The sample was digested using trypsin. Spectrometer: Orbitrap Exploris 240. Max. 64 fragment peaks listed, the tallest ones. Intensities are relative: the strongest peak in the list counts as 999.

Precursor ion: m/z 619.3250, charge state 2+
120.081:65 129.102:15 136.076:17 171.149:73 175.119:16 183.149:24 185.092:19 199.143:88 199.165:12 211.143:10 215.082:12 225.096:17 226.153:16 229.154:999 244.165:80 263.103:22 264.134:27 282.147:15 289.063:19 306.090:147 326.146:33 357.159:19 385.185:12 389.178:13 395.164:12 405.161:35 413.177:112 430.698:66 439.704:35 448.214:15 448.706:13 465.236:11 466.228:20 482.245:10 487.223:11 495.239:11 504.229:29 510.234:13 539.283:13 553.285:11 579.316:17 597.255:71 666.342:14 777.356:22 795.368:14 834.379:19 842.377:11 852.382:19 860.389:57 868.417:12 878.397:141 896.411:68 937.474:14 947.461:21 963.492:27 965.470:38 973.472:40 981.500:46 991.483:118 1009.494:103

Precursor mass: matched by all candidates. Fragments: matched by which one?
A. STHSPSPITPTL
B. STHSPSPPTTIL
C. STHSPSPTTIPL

C
Number of matched b and y ions: 4 for A, 4 for B and 8 for C.

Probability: 99%
Fragment annotation: 185.092 is internal SP, 211.143 is y2-H2O, 225.096 is internal HS, 229.154 is y2, 264.134 is internal PSP-H2O, 282.147 is internal PSP, 326.146 is b3, 385.185 is a4, 389.178 is b8-H2O++, 395.164 is b4-H2O, 413.177 is b4, 439.704 is b9-H2O++, 448.706 is b9++, 510.234 is b5, 777.356 is b8-H2O, 795.368 is b8, 868.417 is a9, 878.397 is b9-H2O, 896.411 is b9, 981.500 is a10, 991.483 is b10-H2O, 1009.494 is b10